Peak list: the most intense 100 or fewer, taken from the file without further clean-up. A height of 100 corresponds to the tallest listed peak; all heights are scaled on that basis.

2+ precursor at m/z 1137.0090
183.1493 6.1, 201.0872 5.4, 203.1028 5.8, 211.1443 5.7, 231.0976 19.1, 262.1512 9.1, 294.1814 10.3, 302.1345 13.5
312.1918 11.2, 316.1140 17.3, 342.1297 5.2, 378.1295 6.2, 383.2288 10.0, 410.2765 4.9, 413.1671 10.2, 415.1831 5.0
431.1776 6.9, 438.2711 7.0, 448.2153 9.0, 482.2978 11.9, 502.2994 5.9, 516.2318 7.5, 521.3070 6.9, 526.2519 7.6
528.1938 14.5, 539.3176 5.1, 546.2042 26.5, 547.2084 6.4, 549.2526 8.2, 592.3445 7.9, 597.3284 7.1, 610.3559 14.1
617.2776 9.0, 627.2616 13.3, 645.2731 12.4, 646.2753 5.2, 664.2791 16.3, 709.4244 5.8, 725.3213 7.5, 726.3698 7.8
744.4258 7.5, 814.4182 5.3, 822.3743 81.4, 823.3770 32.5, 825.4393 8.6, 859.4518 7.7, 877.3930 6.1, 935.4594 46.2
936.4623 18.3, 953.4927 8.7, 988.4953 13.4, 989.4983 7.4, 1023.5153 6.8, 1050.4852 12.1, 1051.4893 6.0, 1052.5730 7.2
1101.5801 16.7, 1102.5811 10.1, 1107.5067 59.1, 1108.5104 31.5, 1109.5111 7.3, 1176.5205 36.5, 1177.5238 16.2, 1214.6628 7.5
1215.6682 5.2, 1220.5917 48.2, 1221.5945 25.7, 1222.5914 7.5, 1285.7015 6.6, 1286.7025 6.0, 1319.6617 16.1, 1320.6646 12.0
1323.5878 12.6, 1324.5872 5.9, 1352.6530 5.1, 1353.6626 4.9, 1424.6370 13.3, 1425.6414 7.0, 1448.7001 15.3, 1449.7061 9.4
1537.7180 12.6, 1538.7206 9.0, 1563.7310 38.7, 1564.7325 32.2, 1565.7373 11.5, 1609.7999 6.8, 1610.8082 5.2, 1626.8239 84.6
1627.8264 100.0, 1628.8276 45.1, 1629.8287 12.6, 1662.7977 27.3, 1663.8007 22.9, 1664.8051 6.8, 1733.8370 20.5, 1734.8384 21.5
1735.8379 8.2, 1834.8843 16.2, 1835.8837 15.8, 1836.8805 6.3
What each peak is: y5 549.25, y6 664.28, y8 877.39, y11 1176.52, y11 M+1 1177.52, y12 1323.59, y12 M+1 1324.59, y13 1424.64, y13 M+1 1425.64, y14 1537.72, y14 M+1 1538.72
Assignment: AMFN[+0.9840]DGVLTFPAMNVN[+0.9840]DADTK
Confidence: highly likely
Modified residues: deamidation on N4 and deamidation on N16
Chemical formula: C98H149N23O35S2
Theoretical neutral mass: 2272.0028 Da
Precursor error: +0.3 ppm
Bond coverage: 7 of 20
Protein: Adenosylhomocysteinase (ahcY, P74008)
Residues: 167-187
Protein's organism: Synechocystis sp.

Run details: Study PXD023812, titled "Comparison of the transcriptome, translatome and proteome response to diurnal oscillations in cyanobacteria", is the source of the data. The sample analysed here came from Synechocystis sp. PCC 6803 substr. GT-I. Conditions of this sample: strain: PCC 6803 substrain GT-I; material: cells; medium: BG-11; setting: turbidostat photobioreactor, artificial day-night light regime, 7% CO2. Protein digestion was performed with trypsin. Peptides were fragmented with HCD and the spectra were recorded on Q Exactive HF.